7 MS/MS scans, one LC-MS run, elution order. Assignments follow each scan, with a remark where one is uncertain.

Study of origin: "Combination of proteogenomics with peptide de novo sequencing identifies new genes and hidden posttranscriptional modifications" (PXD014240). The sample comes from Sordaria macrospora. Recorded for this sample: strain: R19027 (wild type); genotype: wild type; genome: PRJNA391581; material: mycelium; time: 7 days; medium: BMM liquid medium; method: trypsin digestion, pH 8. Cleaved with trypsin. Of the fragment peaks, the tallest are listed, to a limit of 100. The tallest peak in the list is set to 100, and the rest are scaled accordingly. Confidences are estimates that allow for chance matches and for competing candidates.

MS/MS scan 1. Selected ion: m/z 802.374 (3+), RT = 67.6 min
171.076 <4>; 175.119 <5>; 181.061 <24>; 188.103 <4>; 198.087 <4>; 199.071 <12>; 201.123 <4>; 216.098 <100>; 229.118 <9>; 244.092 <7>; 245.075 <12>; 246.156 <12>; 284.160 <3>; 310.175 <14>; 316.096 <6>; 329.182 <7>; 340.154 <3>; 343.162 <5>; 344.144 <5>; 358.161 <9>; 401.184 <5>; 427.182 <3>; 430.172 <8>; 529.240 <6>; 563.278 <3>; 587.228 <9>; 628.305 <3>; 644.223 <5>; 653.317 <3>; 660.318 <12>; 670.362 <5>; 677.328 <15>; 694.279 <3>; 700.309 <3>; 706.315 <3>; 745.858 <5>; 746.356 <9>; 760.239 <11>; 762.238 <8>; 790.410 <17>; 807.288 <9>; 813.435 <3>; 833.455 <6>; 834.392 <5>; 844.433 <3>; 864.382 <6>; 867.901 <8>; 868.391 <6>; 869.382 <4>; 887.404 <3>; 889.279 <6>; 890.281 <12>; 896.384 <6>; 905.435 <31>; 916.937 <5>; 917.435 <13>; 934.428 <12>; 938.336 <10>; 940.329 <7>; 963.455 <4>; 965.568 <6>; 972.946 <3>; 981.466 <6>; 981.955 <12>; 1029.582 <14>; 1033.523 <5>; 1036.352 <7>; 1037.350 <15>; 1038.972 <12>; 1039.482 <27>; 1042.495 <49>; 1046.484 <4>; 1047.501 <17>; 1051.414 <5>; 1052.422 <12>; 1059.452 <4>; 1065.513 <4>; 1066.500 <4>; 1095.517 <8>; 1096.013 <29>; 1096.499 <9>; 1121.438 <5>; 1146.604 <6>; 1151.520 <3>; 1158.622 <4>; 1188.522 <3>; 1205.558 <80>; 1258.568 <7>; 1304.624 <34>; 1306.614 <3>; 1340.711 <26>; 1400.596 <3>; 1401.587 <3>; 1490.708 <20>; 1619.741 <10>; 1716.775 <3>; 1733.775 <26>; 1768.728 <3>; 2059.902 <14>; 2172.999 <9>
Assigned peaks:
310.18  y(2)
563.28  y(5)
677.33  y(6)
790.41  y(7)
905.44  y(8)
1042.50  y(9)
1205.56  y(10)
1304.62  y(11)
1490.71  y(12)
745.86  y(12)(2+)
1619.74  y(13)
1733.78  y(14)
916.94  y(15)(2+)
981.47  y(16)(2+)
1038.97  y(17)(2+)
1095.52  y(18)(2+)
216.10  b(2)
329.18  b(3)
1188.52  y(10)-NH3
1716.78  y(14)-NH3
972.95  y(16)-NH3(2+)
2059.90  y(17)-NH3
2173.00  y(18)-NH3
198.09  b(2)-H2O
199.07  b(2)-NH3
427.18  b(4)-NH3
188.10  a(2)
201.12  internal ID-CO
229.12  internal ID
244.09  internal NE
245.08  internal DE
343.16  internal EVN
344.14  internal DEV
358.16  internal IDE
430.17  internal NEW
529.24  internal VNEW
1039.48  y(17)(2+)+i
Sequences that fit:
1. SQIDEVNEWVYHDINN(-17.03)GVYK, probability 0.50
2. SQIDEVNEWVYHDIN(-17.03)NGVYK, probability 0.25
These differ only in where the modification sits.
Neutral mass: 2404.100 Da

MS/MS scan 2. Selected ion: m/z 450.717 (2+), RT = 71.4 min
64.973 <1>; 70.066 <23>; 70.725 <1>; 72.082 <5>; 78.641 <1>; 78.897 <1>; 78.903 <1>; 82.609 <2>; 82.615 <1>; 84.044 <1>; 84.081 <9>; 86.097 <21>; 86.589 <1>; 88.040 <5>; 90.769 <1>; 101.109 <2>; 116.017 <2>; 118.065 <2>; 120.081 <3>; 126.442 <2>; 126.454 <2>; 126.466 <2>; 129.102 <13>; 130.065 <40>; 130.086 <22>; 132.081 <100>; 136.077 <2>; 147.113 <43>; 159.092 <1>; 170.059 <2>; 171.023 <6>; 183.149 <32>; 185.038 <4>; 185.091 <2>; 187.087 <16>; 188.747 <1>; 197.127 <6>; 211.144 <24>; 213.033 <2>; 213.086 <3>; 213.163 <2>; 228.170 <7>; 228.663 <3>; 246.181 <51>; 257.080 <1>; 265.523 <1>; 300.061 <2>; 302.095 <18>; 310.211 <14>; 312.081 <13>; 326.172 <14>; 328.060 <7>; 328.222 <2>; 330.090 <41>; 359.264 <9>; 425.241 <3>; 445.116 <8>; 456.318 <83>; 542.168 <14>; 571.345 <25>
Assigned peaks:
147.11  y(1)
246.18  y(2)
359.26  y(3)
456.32  y(4)
228.66  y(4)(2+)
571.35  y(5)
330.09  b(2)
445.12  b(3)
542.17  b(4)
129.10  y(1)-H2O
130.09  y(1)-NH3
228.17  y(2)-H2O
312.08  b(2)-H2O
116.02  a(1)
302.10  a(2)
183.15  internal PI-CO
185.09  internal DP-CO
211.14  internal PI
213.09  internal DP
310.21  internal PIV
326.17  internal DPI
425.24  internal DPIV
70.07  immonium P
72.08  immonium V
84.08  immonium K-NH3
86.10  immonium L/I
88.04  immonium D
101.11  immonium K
159.09  immonium W
Sequences that fit:
1. C(+39.99)WDPIVK, probability 0.75
Neutral mass: 899.419 Da

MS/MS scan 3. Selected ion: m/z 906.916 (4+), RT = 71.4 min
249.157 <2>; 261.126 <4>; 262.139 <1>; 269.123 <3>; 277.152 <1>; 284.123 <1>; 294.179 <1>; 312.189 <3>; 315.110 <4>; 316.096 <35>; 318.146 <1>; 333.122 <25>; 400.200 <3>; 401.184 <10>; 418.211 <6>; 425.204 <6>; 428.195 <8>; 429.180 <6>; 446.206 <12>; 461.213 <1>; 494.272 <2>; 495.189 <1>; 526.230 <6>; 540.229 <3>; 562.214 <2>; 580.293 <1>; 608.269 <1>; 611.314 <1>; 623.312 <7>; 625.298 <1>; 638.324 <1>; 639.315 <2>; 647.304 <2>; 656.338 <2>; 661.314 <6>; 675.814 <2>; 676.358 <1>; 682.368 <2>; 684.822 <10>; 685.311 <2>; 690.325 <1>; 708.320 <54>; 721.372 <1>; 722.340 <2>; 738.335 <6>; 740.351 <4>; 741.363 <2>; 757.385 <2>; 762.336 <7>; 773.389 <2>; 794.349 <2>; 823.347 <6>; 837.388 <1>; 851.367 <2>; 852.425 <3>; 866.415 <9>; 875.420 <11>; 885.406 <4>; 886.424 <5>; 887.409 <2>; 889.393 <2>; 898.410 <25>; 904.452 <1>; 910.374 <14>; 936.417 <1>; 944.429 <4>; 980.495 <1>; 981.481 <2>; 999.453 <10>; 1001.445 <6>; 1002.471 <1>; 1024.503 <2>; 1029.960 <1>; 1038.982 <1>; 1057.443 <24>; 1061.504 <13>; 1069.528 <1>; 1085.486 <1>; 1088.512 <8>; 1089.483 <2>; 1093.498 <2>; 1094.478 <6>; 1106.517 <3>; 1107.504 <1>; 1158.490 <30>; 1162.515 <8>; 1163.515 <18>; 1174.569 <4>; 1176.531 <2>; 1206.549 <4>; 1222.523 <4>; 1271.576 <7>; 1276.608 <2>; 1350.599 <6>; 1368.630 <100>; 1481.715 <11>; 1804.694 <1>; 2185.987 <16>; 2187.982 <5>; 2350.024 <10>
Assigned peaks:
494.27  y(4)
623.31  y(5)
738.34  y(6)
885.41  y(7)
999.45  y(8)
1162.52  y(9)
608.27  b(6)
708.32  b(12)(2+)
794.35  b(14)(2+)
898.41  b(16)-H2O(2+)
1163.52  y(9)+i
Sequences that fit:
1. LQGDGHNMVYYHDGILGEGQYIYNFDEGVYR picked at isotope +2, probability 0.65
2. LQGDGHN(+0.98)MVYYHDGILGEGQYIYNFDEGVYR picked at isotope +1, probability 0.20
Deamidation and a 13C precursor both add about 1 Da.
Protein: Peptidase S8/S53 domain-containing protein (SMACR_00009, A0A8S8ZDY1) | Neutral mass: 3623.635 Da (M+2 peak)

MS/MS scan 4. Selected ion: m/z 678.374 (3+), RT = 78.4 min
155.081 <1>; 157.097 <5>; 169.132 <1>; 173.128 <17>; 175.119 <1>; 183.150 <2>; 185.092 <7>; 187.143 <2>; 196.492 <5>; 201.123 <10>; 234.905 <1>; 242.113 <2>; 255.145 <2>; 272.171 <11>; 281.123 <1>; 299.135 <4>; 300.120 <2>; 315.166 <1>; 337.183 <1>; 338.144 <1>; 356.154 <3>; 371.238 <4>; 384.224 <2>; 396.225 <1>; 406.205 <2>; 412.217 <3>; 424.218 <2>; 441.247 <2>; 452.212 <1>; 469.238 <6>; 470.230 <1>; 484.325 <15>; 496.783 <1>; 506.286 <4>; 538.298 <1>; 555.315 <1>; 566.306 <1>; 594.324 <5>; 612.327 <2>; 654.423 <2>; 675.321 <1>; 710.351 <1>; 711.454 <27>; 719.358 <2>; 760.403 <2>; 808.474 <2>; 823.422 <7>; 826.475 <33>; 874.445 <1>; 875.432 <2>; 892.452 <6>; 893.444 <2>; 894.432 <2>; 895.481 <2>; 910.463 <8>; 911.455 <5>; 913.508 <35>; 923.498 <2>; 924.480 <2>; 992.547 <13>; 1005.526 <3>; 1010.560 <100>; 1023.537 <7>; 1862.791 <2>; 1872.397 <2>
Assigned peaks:
175.12  y(1)
272.17  y(2)
371.24  y(3)
484.33  y(4)
654.42  y(6)
711.45  y(7)
826.48  y(8)
913.51  y(9)
1010.56  y(10)
201.12  b(2)
555.32  b(6)
612.33  b(7)
910.46  b(10)
1023.54  b(11)
255.15  y(2)-NH3
992.55  y(10)-H2O
496.78  y(10)-H2O(2+)
424.22  b(5)-H2O
594.32  b(7)-H2O
892.45  b(10)-H2O
893.44  b(10)-NH3
1005.53  b(11)-H2O
173.13  a(2)
155.08  internal GP
157.10  internal PS-CO
185.09  internal PS
242.11  internal SGP
281.12  internal PSN-H2O
299.14  internal PSN
300.12  internal PSN(+0.98)
315.17  internal SNI
356.15  internal GPSN
412.22  internal PSNI
Sequences that fit:
1. SLSGPLGPSNIPSN(+0.98)GGLLVPR, probability 0.98
Protein: Amidohydrolase-related domain-containing protein (SMACR_05765, A0A8S8ZPP5) | Neutral mass: 2032.100 Da | Residues the ladder does not order: S1-L2, S3-L6, P8-N10, G16-L17

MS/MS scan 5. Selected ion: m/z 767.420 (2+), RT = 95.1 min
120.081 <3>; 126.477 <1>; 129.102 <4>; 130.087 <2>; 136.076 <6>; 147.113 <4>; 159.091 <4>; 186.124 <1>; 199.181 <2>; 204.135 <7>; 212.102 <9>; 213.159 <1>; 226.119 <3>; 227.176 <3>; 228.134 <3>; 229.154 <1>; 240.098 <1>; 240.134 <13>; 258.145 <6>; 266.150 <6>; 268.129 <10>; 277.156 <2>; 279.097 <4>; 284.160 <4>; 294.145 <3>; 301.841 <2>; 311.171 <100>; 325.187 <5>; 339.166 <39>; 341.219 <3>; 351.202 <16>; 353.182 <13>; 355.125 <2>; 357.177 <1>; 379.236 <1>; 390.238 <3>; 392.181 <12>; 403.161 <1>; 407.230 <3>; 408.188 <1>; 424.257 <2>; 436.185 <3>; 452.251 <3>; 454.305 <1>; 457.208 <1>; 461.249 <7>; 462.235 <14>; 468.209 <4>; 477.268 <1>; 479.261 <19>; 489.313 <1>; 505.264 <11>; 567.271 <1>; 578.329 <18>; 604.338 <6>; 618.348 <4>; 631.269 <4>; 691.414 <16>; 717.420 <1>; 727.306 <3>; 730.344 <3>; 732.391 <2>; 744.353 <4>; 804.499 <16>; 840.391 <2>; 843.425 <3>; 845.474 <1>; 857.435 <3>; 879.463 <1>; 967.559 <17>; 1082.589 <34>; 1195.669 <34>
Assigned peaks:
147.11  y(1)
204.14  y(2)
351.20  y(3)
479.26  y(4)
578.33  y(5)
691.41  y(6)
804.50  y(7)
967.56  y(8)
1082.59  y(9)
1195.67  y(10)
268.13  b(3)
339.17  b(4)
452.25  b(5)
730.34  b(7)
843.43  b(8)
129.10  y(1)-H2O
130.09  y(1)-NH3
186.12  y(2)-H2O
461.25  y(4)-H2O
462.24  y(4)-NH3
240.13  a(3)
311.17  a(4)
424.26  a(5)
199.18  internal LL-CO
213.16  internal LV
227.18  internal LL
228.13  internal VQ
240.10  internal D(-18.01)AA
277.16  internal YL
279.10  internal DY
341.22  internal LVQ
353.18  internal D(-18.01)AAL
390.24  internal YLL
392.18  internal LDY
454.31  internal LLVQ
505.26  internal LDYL
120.08  immonium F
136.08  immonium Y
Sequences that fit:
1. VD(-18.01)AALDYLLVQFGK, probability 0.85
Protein: Transaldolase (SMACR_05032, A0A8S9A325) | Neutral mass: 1532.825 Da | Residues the ladder does not order: V1-A3

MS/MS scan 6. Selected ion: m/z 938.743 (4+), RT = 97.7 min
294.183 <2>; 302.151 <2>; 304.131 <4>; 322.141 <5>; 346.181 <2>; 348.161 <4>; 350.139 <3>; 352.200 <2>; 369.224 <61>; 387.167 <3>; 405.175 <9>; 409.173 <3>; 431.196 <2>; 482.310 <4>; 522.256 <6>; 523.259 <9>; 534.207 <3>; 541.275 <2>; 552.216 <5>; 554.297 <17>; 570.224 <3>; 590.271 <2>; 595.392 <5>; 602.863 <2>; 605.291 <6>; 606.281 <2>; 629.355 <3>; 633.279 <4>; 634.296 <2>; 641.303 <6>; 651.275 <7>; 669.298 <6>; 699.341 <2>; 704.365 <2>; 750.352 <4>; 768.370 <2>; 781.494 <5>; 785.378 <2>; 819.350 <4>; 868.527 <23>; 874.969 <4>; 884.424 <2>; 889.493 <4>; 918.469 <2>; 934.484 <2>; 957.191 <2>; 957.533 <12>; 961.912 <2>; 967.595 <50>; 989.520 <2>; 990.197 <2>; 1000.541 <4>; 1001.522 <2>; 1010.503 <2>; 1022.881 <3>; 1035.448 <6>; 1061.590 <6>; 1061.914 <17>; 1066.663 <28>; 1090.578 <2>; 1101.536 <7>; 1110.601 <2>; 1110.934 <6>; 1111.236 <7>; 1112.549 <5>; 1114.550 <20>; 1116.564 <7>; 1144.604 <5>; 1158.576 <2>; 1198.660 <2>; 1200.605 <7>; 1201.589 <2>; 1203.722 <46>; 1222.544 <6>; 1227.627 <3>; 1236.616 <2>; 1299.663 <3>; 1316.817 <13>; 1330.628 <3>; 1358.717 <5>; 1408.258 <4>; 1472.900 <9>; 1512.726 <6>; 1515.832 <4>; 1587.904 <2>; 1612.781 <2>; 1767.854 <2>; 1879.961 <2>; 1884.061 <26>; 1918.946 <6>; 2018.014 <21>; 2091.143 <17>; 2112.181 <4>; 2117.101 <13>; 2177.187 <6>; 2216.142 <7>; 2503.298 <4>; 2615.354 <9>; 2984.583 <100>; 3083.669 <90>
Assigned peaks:
369.22  y(3)
482.31  y(4)
595.39  y(5)
781.49  y(7)
868.53  y(8)
967.60  y(9)
1066.66  y(10)
1203.72  y(11)
1316.82  y(12)
1472.90  y(14)
1587.90  y(15)
1884.06  y(19)
2112.18  y(21)
957.19  y(28)(3+)
2984.58  y(29)
3083.67  y(30)
1061.59  y(31)(3+)
1110.60  y(32)(3+)
322.14  b(3)
570.22  b(5)
669.30  b(6)
768.37  b(7)
352.20  y(3)-NH3
304.13  b(3)-H2O
405.18  b(4)-H2O
552.22  b(5)-H2O
605.29  b(6)-CH4SO
651.28  b(6)-H2O
704.37  b(7)-CH4SO
750.35  b(7)-H2O
934.48  precursor-NH3(4+)
346.18  internal M(+15.99)VV
348.16  internal TM(+15.99)V
350.14  internal TTM(+15.99)
1110.93  y(32)(3+)+i
Sequences that fit:
1. GYTTM(+15.99)VVN(+0.98)GFNRPSVLDGPAADGVIHVVSSVLIPPR, probability 0.50
2. GYTTM(+15.99)VVNGFN(+0.98)RPSVLDGPAADGVIHVVSSVLIPPR, probability 0.05
These differ only in where the modification sits.
Neutral mass: 3750.943 Da

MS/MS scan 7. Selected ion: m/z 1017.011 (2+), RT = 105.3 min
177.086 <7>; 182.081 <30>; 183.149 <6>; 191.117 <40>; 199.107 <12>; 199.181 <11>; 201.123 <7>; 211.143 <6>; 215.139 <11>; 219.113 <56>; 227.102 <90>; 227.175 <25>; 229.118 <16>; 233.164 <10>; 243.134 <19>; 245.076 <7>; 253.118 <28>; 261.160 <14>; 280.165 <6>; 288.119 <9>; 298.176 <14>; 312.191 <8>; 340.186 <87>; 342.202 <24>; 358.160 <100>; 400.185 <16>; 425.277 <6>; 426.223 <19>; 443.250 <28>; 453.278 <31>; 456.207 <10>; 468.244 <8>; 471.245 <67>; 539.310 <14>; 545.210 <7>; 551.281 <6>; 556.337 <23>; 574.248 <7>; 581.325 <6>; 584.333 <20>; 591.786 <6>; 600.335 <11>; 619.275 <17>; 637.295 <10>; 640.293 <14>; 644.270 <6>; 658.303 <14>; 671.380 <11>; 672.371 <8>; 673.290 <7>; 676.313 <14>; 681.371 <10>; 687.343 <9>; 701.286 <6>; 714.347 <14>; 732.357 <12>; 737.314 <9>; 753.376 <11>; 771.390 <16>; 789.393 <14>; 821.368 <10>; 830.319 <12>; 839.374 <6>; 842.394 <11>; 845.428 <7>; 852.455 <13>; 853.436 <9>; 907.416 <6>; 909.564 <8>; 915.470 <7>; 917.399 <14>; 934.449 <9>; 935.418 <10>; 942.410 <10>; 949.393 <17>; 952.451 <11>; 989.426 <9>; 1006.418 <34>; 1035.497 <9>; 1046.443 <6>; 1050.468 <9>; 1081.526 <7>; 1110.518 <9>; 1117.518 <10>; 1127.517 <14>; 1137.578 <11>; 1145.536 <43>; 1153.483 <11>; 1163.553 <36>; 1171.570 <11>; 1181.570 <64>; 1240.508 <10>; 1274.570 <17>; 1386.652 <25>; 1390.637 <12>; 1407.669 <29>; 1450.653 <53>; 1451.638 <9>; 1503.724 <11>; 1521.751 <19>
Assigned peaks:
182.08  y(1)
253.12  y(2)
400.19  y(3)
852.46  y(7)
215.14  b(2)
676.31  b(7)
789.39  b(8)
952.45  b(9)
1110.52  b(11)
1181.57  b(12)
1407.67  b(14)
298.18  b(3)-H2O
658.30  b(7)-H2O
771.39  b(8)-H2O
934.45  b(9)-H2O
1035.50  b(10)-H2O
1163.55  b(12)-H2O
Sequences that fit:
1. ITTTSDGLYTGAPELIFAY, probability 0.99
Protein: Bys1 family protein (SMACR_05106, A0A8S8ZUN4) | Neutral mass: 2032.007 Da | Residues the ladder does not order: I1-T2, T3-G7, T10-G11, P13-E14